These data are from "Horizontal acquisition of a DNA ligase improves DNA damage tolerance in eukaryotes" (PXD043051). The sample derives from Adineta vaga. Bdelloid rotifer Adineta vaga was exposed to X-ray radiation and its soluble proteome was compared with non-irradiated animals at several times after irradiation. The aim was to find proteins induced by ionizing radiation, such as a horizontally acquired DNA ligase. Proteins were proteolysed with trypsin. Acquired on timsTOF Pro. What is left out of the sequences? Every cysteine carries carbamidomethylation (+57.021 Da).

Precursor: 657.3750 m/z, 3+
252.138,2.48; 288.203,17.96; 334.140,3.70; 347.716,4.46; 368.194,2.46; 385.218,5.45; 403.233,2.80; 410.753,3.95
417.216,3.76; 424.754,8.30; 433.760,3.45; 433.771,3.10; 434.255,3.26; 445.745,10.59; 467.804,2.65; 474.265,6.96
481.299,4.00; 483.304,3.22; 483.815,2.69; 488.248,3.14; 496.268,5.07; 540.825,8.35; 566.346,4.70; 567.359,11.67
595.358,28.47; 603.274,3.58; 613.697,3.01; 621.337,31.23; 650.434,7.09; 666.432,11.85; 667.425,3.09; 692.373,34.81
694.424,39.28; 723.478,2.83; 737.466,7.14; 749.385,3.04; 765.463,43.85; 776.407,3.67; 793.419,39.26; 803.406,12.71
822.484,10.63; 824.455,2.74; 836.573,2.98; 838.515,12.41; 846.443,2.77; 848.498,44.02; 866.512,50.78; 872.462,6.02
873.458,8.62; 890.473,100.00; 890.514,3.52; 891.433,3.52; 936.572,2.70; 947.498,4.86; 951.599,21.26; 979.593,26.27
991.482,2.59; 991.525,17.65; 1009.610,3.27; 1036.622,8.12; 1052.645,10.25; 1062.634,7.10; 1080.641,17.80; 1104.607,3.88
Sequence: DIRPLVATLTPTAFVDLQ (very strong)
Formula: C90H148N22O27; Error: +7.5 ppm; Bonds covered: 11 of 17; Termini: one end was not made by the enzyme
Peak identities:
y4: 474.265
y5: 621.337
y6: 692.373
y7: 793.419
y8: 890.473
y9: 991.525
y10: 1104.607
b3: 385.218
b5: 595.358
b6: 694.424
b6^2: 347.716
b7: 765.463
b8: 866.512
b8^2: 433.760
b9: 979.593
b10: 1080.641
b10^2: 540.825
y8-H2O: 872.462
b3-NH3: 368.194
b8-H2O: 848.498
b8-H2O^2: 424.754
b9-H2O^2: 481.299
b10-H2O: 1062.634
a5: 567.359
a6: 666.432
a7: 737.466
a8: 838.515
a9: 951.599
a10: 1052.645
int. PTAF: 417.216